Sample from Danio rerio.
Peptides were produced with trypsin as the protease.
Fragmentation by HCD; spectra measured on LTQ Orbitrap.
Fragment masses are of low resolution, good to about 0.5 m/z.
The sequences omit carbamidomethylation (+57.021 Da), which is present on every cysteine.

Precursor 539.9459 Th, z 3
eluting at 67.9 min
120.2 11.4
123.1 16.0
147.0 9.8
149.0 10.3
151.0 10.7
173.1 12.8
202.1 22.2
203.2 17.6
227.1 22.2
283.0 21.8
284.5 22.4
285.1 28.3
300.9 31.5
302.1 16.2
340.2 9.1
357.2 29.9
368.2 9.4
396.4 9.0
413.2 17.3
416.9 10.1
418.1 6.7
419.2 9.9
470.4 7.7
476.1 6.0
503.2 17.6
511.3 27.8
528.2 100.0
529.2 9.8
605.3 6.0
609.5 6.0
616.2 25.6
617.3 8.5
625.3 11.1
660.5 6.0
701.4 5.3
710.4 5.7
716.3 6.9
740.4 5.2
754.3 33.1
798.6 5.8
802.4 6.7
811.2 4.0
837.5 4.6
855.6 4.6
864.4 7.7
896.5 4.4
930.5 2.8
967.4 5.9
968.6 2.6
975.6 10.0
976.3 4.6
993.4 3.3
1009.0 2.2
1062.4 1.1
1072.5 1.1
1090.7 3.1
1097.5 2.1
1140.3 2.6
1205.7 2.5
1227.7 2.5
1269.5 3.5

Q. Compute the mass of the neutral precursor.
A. The neutral mass is 1616.816 Da, from (m/z − 1.00728) × 3.

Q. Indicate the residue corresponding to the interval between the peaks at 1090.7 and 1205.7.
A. The observed gap, 115.0, agrees with the residue mass of aspartate (D), 115.0.

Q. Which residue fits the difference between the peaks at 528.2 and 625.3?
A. The gap amounts to 97.1; the matching residue is proline (P) at residue mass 97.1.

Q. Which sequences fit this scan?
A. RQQDPETFINEIK
Conf.: 99%

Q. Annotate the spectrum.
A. 120.2 -> imm. F | 147.0 -> y1 | 285.1 -> b2 | 413.2 -> b3 | 419.2 -> b7-H2O^2 | 503.2 -> y4 | 511.3 -> b4-NH3 | 528.2 -> b4 | 529.2 -> b4 isotope | 625.3 -> b5 | 754.3 -> b6 | 864.4 -> y7 | 993.4 -> y8 | 1090.7 -> y9 | 1097.5 -> b9-H2O | 1205.7 -> y10